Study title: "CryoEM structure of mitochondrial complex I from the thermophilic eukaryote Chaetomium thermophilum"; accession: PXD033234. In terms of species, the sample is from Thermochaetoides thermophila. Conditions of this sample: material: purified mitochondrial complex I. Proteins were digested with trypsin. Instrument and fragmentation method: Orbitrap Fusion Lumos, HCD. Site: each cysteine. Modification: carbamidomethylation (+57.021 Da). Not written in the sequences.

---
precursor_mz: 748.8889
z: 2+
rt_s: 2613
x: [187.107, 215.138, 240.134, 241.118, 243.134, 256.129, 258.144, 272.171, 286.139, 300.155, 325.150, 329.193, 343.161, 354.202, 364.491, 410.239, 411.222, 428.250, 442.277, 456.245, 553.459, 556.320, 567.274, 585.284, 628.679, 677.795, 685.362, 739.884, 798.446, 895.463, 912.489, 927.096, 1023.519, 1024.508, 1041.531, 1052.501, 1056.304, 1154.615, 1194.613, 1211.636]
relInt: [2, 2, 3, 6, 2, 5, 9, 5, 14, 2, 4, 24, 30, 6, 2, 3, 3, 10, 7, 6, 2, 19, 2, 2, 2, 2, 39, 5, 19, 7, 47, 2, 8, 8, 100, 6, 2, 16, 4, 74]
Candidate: DGIGIENIENLGPR - almost certain
Modifications: none | Molecular formula: C63H105N19O23 | Calculated mass: 1495.7631 Da | From protein: Nucleoporin NUP133 (NUP133, G0S9A7) | Measured neutral mass: 1495.763 Da
Fragment matches:
215.138 → internal IE-CO
243.134 → internal IE
258.144 → a3
272.171 → y2
286.139 → b3
300.155 → internal GIE
325.150 → b4-H2O
329.193 → y3
343.161 → b4
428.250 → a5
442.277 → y4
456.245 → b5
556.320 → y5
567.274 → b6-H2O
585.284 → b6
685.362 → y6
739.884 → p-H2O++
798.446 → y7
895.463 → y8-NH3
912.489 → y8
1023.519 → y9-H2O
1024.508 → y9-NH3
1041.531 → y9
1154.615 → y10
1194.613 → y11-NH3
1211.636 → y11